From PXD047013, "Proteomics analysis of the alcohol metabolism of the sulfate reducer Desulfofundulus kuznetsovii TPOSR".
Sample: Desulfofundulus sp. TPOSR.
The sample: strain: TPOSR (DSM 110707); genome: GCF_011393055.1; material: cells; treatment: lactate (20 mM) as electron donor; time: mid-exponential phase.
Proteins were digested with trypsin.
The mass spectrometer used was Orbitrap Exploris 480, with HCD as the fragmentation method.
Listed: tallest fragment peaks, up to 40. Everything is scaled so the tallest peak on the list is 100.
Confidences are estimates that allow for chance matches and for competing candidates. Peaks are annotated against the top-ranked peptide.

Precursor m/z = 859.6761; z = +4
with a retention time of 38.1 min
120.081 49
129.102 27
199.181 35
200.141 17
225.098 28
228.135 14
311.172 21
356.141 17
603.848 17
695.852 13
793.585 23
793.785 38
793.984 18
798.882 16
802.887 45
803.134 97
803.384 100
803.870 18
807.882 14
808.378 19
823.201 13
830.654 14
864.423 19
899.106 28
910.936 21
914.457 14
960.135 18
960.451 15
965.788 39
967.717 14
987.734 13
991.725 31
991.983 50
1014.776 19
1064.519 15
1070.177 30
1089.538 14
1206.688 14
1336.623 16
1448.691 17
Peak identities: 225.098 -> b2; 356.141 -> b3; 807.882 -> b15(2+); 864.423 -> b16(2+); 965.788 -> b27(3+); 798.882 -> b15-H2O(2+); 808.378 -> b15(2+) iso1
Sequence: SHMVMPHGIHATISDLVTQAHVGMDNDPVNLV, 60%
Observed mass: 3434.675 Da